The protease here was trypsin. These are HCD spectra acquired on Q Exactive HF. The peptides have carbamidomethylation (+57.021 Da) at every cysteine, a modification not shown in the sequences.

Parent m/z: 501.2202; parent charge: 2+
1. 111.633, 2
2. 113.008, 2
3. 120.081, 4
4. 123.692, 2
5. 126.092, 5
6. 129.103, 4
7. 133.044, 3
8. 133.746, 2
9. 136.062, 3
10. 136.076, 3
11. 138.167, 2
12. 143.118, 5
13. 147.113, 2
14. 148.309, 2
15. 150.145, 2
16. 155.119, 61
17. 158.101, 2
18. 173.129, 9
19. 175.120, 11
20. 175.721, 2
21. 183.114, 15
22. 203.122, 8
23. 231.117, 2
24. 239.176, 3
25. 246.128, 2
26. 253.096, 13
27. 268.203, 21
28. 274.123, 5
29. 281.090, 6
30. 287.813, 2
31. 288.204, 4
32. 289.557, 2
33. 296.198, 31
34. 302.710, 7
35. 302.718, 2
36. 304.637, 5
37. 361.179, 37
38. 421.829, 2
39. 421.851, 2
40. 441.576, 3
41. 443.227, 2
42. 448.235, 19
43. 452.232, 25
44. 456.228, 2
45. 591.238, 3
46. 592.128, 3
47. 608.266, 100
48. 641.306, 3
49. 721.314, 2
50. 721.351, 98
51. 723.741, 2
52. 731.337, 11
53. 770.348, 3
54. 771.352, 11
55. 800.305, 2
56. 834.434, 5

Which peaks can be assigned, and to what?
175.12 = y1 +R | 288.20 = y2 +L | 448.24 = y3 +C | 608.27 = y4 +C | 304.64 = y4²⁺ | 721.35 = y5 +L | 361.18 = y5²⁺ | 834.43 = y6 +I | 281.09 = b2 +S(+79.97)I | 591.24 = y4-NH3 | 183.11 = b2-H3PO4 | 296.20 = b3-H3PO4 | 456.23 = b4-H3PO4 | 253.10 = a2 | 452.23 = parent-H3PO4²⁺ | 246.13 = LC-CO internal | 274.12 = LC internal | 133.04 = immonium C(cam)

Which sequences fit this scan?
  S(+79.97)ILCCLR 99%

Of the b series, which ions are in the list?
b2.

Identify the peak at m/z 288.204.
The ion y2 accounts for m/z 288.204: the last 2 residues (LR), charge 1+.

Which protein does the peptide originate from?
Prostaglandin E synthase 3 (PTGES3, Q15185), residues 72 to 78.